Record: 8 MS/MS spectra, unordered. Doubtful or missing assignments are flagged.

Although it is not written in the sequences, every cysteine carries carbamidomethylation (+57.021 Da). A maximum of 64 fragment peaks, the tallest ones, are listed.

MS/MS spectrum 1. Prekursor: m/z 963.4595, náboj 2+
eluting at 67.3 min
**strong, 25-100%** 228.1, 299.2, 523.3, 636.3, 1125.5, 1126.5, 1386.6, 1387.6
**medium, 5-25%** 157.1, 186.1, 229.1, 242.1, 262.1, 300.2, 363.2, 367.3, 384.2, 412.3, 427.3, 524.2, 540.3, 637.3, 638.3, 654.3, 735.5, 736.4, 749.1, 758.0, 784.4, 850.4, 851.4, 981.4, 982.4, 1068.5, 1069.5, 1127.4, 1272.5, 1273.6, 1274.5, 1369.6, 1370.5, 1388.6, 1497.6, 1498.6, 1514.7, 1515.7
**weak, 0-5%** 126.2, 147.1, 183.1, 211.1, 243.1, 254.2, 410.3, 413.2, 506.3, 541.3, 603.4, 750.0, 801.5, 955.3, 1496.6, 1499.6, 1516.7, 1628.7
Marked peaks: {"147.1": "y1", "211.1": "b2-NH3", "228.1": "b2", "262.1": "y2", "299.2": "b3", "363.2": "y3", "384.2": "a4", "412.3": "b4", "413.2": "b4+i", "506.3": "y4-NH3", "523.3": "y4", "524.2": "y4+i", "540.3": "b5", "636.3": "y5 or b6-H2O", "654.3": "b6", "735.5": "y6", "736.4": "y6+i", "749.1": "y13-H2O(2+)", "758.0": "y13(2+)", "784.4": "b7-NH3", "801.5": "b7", "850.4": "y7", "851.4": "y7+i", "981.4": "y8", "982.4": "y8+i", "1068.5": "y9", "1069.5": "y9+i", "1125.5": "y10", "1126.5": "y10+i", "1272.5": "y11", "1273.6": "b12-NH3", "1274.5": "b12-NH3+i", "1369.6": "y12-NH3", "1370.5": "y12-NH3+i", "1386.6": "y12", "1496.6": "y13-H2O", "1497.6": "y13-NH3", "1498.6": "y13-NH3+i", "1514.7": "y13"}
Match: LNAIQNFGSMDVLCTDK (very strong)
Mods: only the fixed ones
Explained intensity: 76%

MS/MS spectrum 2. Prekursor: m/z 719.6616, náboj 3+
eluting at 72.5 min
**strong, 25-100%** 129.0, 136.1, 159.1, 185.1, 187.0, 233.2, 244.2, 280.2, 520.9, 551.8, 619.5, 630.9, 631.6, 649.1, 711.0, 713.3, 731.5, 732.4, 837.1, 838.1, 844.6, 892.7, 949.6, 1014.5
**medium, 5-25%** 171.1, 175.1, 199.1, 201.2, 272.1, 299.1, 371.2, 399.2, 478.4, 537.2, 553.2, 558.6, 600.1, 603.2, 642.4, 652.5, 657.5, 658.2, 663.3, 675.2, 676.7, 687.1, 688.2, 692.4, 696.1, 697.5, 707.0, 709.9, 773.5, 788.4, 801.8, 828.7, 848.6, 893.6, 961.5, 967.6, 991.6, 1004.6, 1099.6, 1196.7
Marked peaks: {"129.0": "y1-H2O", "136.1": "imm. Y", "159.1": "imm. W", "187.0": "b2", "399.2": "b4-H2O", "657.5": "b10(2+)", "675.2": "b6", "731.5": "y6", "838.1": "b7", "844.6": "y7", "949.6": "b15(2+)", "1004.6": "y8"}
Match: GETEEEYEWCLEQTILK (weak); alternatively GETEEEYEWCIEQTILK (very weak)
Leucine and isoleucine cannot be told apart here.

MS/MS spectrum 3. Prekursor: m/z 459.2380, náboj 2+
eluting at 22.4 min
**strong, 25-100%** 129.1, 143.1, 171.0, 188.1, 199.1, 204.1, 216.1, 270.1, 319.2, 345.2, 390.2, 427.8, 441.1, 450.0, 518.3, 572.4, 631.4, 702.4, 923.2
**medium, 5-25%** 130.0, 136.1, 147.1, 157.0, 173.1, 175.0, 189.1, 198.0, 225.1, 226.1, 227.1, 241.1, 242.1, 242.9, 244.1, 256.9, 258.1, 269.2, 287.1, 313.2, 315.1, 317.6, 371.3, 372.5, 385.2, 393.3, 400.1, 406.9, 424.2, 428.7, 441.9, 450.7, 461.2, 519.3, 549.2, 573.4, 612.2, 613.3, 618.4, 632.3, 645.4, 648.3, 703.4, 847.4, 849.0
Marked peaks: {"129.1": "y1-H2O", "147.1": "y1", "188.1": "a2", "198.0": "b2-H2O", "199.1": "b2-NH3", "216.1": "b2", "269.2": "b3-H2O", "270.1": "b3-NH3", "287.1": "b3", "400.1": "b4", "450.0": "prec-H2O(2+)", "518.3": "y5", "519.3": "y5+i", "631.4": "y6", "632.3": "y6+i", "702.4": "y7", "703.4": "y7+i"}
Match: SQALADANK (moderate)

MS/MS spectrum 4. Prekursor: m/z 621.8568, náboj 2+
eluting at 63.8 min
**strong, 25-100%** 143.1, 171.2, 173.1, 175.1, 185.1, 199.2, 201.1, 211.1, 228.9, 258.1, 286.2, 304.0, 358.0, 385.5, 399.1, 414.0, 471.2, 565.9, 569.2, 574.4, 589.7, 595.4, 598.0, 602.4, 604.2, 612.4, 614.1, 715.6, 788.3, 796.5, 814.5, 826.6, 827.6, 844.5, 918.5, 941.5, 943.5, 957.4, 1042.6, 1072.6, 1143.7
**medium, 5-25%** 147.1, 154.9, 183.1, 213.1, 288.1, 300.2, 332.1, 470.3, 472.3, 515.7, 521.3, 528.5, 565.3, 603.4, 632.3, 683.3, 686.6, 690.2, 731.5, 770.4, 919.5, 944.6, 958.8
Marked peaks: {"143.1": "a2", "171.2": "b2", "175.1": "y1", "258.1": "a3", "286.2": "b3", "399.1": "b4", "470.3": "y4-H2O or y8-H2O(2+)", "602.4": "y5", "603.4": "y5+i", "715.6": "y6", "844.5": "y7", "957.4": "y8", "1072.6": "y9", "1143.7": "y10"}
Match: VADLELNLISR (strong)
Mods: none
Explained intensity: 24%

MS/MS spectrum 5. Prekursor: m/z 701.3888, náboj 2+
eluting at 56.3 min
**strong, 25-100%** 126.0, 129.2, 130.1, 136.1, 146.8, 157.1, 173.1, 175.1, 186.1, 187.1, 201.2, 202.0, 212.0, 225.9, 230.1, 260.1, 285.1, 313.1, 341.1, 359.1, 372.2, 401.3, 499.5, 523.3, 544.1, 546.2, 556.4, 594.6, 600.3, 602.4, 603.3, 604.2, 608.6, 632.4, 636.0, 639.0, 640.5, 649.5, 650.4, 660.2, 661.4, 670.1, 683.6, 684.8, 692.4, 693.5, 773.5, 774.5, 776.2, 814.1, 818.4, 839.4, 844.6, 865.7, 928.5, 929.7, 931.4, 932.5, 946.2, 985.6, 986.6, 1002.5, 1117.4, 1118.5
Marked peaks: {"129.2": "y1-H2O", "359.1": "y3", "544.1": "y12(2+)", "600.3": "y6", "692.4": "prec-H2O(2+)", "928.5": "y10", "985.6": "y11", "986.6": "y11+i"}
Match: NSNTGGTGLGLAIVK (moderate)

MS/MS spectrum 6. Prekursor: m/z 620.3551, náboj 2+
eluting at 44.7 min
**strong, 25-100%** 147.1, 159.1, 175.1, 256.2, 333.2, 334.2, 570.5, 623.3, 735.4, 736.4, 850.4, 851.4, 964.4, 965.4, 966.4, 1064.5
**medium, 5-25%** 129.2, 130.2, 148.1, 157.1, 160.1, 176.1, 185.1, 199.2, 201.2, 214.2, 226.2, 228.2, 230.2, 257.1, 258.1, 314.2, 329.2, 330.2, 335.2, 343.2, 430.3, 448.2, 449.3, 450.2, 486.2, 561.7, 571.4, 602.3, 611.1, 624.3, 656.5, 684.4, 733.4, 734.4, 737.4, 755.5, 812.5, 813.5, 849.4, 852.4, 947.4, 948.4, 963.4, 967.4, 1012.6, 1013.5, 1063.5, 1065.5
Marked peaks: {"157.1": "y1-H2O", "175.1": "y1", "214.2": "y2-H2O", "228.2": "b2", "329.2": "y3", "430.3": "y4", "611.1": "prec-H2O(2+)", "656.5": "y6", "755.5": "y7", "1012.6": "y9"}
Match: VQQEVLITPGR (weak)

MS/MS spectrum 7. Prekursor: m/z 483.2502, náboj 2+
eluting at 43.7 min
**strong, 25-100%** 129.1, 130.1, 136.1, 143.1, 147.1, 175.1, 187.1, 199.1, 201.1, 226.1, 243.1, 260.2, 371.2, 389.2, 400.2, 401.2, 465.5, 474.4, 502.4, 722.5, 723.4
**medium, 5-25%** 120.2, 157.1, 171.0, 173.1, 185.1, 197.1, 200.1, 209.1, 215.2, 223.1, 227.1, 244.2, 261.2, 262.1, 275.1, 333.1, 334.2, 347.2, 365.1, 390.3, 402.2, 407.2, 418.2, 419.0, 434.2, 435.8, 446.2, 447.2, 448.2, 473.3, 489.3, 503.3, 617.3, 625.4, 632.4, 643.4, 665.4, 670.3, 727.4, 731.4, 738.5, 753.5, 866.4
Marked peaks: {"129.1": "y1-H2O", "136.1": "imm. Y", "147.1": "y1", "226.1": "b2-H2O", "260.2": "y2", "371.2": "y3-H2O", "389.2": "y3", "446.2": "b4-H2O", "474.4": "prec-H2O(2+)", "502.4": "y4", "503.3": "y4+i", "665.4": "y5", "722.5": "y6", "723.4": "y6+i"}
Match: ENGYLEIK (very strong)
Mods: none
Explained intensity: 36%

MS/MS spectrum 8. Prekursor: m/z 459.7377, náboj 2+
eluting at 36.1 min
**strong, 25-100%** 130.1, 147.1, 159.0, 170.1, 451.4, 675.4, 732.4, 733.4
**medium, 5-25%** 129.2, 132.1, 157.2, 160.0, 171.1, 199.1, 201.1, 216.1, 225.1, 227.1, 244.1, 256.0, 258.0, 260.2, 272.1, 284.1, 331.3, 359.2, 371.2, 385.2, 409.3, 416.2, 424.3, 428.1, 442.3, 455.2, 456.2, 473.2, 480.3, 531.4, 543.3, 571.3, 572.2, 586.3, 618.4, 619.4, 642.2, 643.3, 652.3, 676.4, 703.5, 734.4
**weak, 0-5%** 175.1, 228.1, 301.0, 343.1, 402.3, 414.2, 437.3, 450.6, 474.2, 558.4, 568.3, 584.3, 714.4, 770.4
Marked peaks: {"129.2": "y1-H2O", "130.1": "y1-NH3", "147.1": "y1", "216.1": "a2", "227.1": "b2-NH3", "244.1": "b2", "260.2": "y2", "331.3": "y3", "531.4": "y5", "618.4": "y6", "619.4": "y6+i", "675.4": "y7", "676.4": "y7+i", "714.4": "y8-H2O", "732.4": "y8", "733.4": "y8+i"}
Match: WGGSAEAIK (very strong)
Mods: none
Explained intensity: 38%

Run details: Peptides were produced with trypsin as the protease. Instrument and fragmentation method: Orbitrap Fusion, HCD. Expect fragment mass errors of up to 0.5 m/z.